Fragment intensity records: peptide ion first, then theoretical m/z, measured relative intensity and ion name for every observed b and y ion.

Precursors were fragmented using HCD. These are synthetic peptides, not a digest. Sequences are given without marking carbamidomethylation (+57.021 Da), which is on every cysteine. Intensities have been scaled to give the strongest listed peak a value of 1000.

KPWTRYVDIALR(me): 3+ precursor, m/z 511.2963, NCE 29
- 189.135 | 40 y1
- 226.155 | 20 b2
- 302.219 | 10 y2
- 373.256 | 20 y3
- 486.340 | 70 y4
- 523.775 | 20 b8^2
- 560.827 | 80 y9^2
- 601.367 | 30 y5
- 615.835 | 10 b10^2
- 653.867 | 230 y10^2
- 702.393 | 1000 y11^2

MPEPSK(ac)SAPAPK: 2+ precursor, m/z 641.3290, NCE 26
- 147.113 | 50 y1
- 229.101 | 140 b2
- 244.166 | 330 y2
- 315.203 | 10 y3
- 358.143 | 550 b3
- 412.255 | 140 y4
- 462.761 | 530 y9^2
- 483.293 | 40 y5
- 484.231 | 10 b9^2
- 527.282 | 40 y10^2
- 542.228 | 20 b5
- 570.325 | 150 y6
- 575.809 | 610 y11^2
- 712.333 | 50 b6
- 740.430 | 20 y7
- 827.462 | 40 y8
- 870.403 | 40 b8
- 924.515 | 1000 y9
- 1038.492 | 190 b10
- 1053.557 | 220 y10
- 1150.610 | 160 y11

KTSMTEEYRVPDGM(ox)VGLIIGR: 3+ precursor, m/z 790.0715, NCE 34
- 159.095 | 10 b3^2
- 175.119 | 270 y1
- 232.140 | 70 y2
- 345.224 | 60 y3
- 458.309 | 30 y4
- 485.713 | 20 b8^2
- 572.313 | 50 y11^2
- 613.298 | 100 b10^2
- 628.414 | 110 y6
- 719.338 | 1000 b12^2
- 727.482 | 90 y7
- 747.848 | 60 b13^2
- 781.430 | 250 y14^2
- 845.951 | 50 y15^2
- 899.411 | 70 b16^2
- 910.472 | 50 y16^2
- 931.539 | 160 y9
- 1012.495 | 40 b18^2
- 1046.566 | 30 y10
- 1070.032 | 30 y19^2
- 1143.619 | 80 y11

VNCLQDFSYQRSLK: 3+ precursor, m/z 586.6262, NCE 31
- 147.113 | 180 y1
- 214.119 | 310 b2
- 260.197 | 30 y2
- 347.229 | 40 y3
- 374.149 | 170 b3
- 397.730 | 30 y6^2
- 441.246 | 80 y7^2
- 503.330 | 60 y4
- 514.780 | 250 y8^2
- 572.293 | 260 y9^2
- 631.389 | 100 y5
- 636.323 | 610 y10^2
- 692.865 | 570 y11^2
- 772.880 | 1000 y12^2
- 794.452 | 90 y6
- 829.901 | 840 y13^2
- 881.484 | 220 y7
- 1028.552 | 170 y8
- 1143.579 | 210 y9
- 1271.638 | 130 y10
- 1384.722 | 20 y11

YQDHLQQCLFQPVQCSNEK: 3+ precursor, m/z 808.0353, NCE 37
- 147.113 | 80 y1
- 276.155 | 30 y2
- 292.129 | 80 b2
- 329.153 | 20 b5^2
- 383.163 | 20 y6^2
- 390.198 | 120 y3
- 393.182 | 80 b6^2
- 407.156 | 50 b3
- 457.212 | 260 b7^2
- 477.230 | 290 y4
- 481.224 | 140 y8^2
- 537.227 | 140 b8^2
- 544.215 | 230 b4
- 593.769 | 20 b9^2
- 637.261 | 470 y5
- 657.299 | 370 b5
- 667.303 | 30 b10^2
- 675.330 | 30 y11^2
- 755.345 | 10 y12^2
- 765.320 | 330 y6
- 785.358 | 440 b6
- 819.374 | 30 y13^2
- 864.388 | 170 y7
- 913.416 | 320 b7
- 961.441 | 1000 y8
- 1073.447 | 320 b8
- 1089.499 | 30 y9
- 1186.531 | 120 b9
- 1236.568 | 40 y10
- 1333.599 | 60 b10
- 1461.658 | 10 b11

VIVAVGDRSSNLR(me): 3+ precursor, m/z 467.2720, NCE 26
- 213.160 | 100 b2
- 312.228 | 10 b3
- 373.717 | 30 y6^2
- 459.741 | 50 y8^2
- 509.275 | 80 y9^2
- 544.794 | 230 y10^2
- 594.328 | 1000 y11^2
- 650.870 | 110 y12^2

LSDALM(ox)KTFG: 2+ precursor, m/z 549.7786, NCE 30
- 201.123 | 1000 b2
- 223.108 | 840 y2
- 316.150 | 540 b3
- 356.689 | 170 y6^2
- 387.187 | 360 b4
- 438.728 | 160 b8^2
- 452.250 | 600 y4
- 500.271 | 120 b5
- 599.286 | 740 y5
- 647.307 | 110 b6
- 712.370 | 600 y6
- 775.402 | 90 b7
- 783.407 | 390 y7
- 876.450 | 490 b8
- 898.434 | 670 y8
- 985.466 | 790 y9

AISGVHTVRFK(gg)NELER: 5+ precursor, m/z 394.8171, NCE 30
- 175.119 | 520 y1
- 185.128 | 180 b2
- 304.162 | 1000 y2
- 329.182 | 30 b4
- 417.246 | 620 y3
- 451.738 | 40 y6^2
- 514.943 | 350 y11^3
- 546.288 | 260 y4
- 547.966 | 130 y12^3
- 566.973 | 100 y13^3
- 595.983 | 340 y14^3
- 603.323 | 90 y8^2
- 652.857 | 160 y9^2
- 660.331 | 110 y5
- 666.357 | 80 b7
- 703.381 | 630 y10^2
- 771.910 | 340 y11^2
- 821.445 | 40 y12^2

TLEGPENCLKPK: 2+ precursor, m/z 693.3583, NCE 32
- 147.113 | 220 y1
- 215.139 | 870 b2
- 244.166 | 1000 y2
- 344.182 | 110 b3
- 372.261 | 270 y3
- 493.260 | 300 y8^2
- 521.771 | 720 y9^2
- 586.292 | 330 y10^2
- 642.834 | 140 y11^2
- 645.375 | 130 y5
- 759.418 | 230 y6
- 888.461 | 60 y7
- 985.514 | 540 y8
- 1042.535 | 880 y9
- 1171.578 | 680 y10

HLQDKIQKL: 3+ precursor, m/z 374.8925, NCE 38
- 132.102 | 170 y1
- 251.150 | 1000 b2
- 260.197 | 230 y2
- 368.211 | 50 b6^2
- 379.209 | 110 b3
- 388.255 | 60 y3
- 494.236 | 350 b4
- 501.340 | 20 y4
- 622.331 | 110 b5
- 735.415 | 10 b6

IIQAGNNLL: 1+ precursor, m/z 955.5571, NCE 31
- 227.175 | 320 b2
- 245.186 | 70 y2
- 355.234 | 1000 b3
- 426.271 | 290 b4
- 483.293 | 130 b5
- 597.336 | 170 b6
- 601.330 | 150 y6
- 711.378 | 670 b7
- 729.389 | 130 y7
- 824.462 | 450 b8
- 842.473 | 80 y8